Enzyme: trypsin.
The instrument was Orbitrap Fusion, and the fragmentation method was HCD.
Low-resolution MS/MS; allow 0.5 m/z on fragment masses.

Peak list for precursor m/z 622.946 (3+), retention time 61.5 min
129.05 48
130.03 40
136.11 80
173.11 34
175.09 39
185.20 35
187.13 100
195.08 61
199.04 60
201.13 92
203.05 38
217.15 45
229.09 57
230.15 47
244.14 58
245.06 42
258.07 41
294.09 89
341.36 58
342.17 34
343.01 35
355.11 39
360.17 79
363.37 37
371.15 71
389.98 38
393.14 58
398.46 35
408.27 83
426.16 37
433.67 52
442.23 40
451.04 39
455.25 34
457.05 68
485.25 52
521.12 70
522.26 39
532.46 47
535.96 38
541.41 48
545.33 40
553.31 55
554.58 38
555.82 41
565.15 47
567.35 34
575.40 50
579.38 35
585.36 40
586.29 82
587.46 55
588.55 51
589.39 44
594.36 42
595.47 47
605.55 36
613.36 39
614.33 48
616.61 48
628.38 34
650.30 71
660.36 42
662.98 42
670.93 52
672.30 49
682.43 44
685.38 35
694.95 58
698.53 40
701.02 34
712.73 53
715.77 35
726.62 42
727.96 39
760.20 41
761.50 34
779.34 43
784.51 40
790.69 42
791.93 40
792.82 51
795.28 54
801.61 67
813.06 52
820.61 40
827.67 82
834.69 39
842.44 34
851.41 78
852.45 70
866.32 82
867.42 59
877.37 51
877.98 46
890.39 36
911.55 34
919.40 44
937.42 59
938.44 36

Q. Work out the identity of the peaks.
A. 201.13 = a2+ | 229.09 = b2+ | 360.17 = b3+ | 408.27 = y3+ | 521.12 = y4+ | 650.30 = y5+ | 779.34 = y6+ | 866.32 = y7+ | 937.42 = y8+ | 938.44 = y8+ M+1

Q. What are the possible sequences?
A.
#1 (cam)-GNMVEAAAEASEELM(ox)NK | probable